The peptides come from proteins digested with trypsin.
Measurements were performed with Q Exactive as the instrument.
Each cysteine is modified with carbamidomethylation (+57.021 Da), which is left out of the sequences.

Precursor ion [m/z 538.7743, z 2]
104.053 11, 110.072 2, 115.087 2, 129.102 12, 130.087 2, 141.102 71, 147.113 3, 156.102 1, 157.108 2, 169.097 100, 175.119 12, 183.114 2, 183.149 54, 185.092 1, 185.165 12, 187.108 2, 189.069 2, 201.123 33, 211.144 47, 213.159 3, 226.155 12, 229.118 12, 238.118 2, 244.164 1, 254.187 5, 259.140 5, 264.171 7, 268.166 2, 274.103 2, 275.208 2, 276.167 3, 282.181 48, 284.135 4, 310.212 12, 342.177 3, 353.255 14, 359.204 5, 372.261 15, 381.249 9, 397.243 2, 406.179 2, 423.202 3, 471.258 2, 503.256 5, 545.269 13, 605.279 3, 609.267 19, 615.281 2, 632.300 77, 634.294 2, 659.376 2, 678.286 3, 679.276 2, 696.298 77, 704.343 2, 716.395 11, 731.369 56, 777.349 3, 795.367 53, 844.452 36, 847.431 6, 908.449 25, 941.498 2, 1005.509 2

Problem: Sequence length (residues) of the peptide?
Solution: 10 residues in total.

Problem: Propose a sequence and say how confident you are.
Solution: APLVSGEM[+15.9949]TR
Assignment confidence: 99%
Could also be: none

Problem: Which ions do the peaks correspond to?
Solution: y1 at 175.119, y2 at 276.167, y3 at 423.202, y5 at 609.267, y6 at 696.298, y7 at 795.367, y8 at 908.449, y9 at 1005.509, y9²⁺ at 503.256, b2 at 169.097, b3 at 282.181, b4 at 381.249, y1-H2O at 157.108, y2-NH3 at 259.140, y3-CH4SO at 359.204, y3-NH3 at 406.179, y5-CH4SO at 545.269, y6-CH4SO at 632.300, y6-H2O at 678.286, y6-NH3 at 679.276, y7-CH4SO at 731.369, y7-H2O at 777.349, y8-CH4SO at 844.452, y9-CH4SO²⁺ at 471.258, b3-H2O at 264.171, a2 at 141.102, a3 at 254.187, a4 at 353.255, int(PL-CO) at 183.149, int(LV-CO) at 185.165, int(VS) at 187.108, int(PL) at 211.144, int(LV) at 213.159, int(SGE) at 274.103, int(PLV) at 310.212, int(PLVS) at 397.243, M immonium at 104.053

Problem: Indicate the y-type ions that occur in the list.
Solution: y1, y2, y3, y5, y6, y7, y8 and y9.

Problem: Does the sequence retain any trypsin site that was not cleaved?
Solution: None were missed.